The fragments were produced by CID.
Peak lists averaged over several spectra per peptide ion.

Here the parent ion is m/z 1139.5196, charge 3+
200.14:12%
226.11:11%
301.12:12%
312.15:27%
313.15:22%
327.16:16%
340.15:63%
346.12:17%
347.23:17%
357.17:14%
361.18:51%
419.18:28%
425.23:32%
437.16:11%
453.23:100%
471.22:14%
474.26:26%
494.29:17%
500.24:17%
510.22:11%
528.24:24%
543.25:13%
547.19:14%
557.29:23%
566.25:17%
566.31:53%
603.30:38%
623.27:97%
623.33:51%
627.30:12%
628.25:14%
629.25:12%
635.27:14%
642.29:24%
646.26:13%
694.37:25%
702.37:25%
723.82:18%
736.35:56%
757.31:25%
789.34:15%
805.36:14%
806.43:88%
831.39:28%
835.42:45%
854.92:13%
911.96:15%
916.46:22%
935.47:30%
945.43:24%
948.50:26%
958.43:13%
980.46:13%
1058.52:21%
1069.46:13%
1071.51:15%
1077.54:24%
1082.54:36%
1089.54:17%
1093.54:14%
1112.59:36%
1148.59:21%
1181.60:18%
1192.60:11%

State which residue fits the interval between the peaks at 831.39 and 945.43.
Taking the difference yields 114.04, in agreement with asparagine (N), residue mass 114.04.

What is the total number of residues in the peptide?
Residues: 30.

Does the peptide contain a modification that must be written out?
No modifications to list.

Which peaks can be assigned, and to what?
y3 = 419.18; y4 = 566.25; y5 = 623.27; y6 = 736.35; y7 = 835.42; y8 = 948.50; y9 = 1077.54; y10 = 1148.59; b5 = 635.27; b7 = 831.39; b8 = 945.43; b9 = 1058.52; b13 2+ = 723.82; b14 2+ = 789.34; b19 2+ = 1069.46

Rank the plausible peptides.
SDFREPVNIGSDEMVSMNEMAEIVLGFEDR
Assignment confidence: 0.99
Competing matches: none found

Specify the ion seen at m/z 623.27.
The peak at m/z 623.27 is the ion y5, which here means the last 5 residues (GFEDR), charge 1+.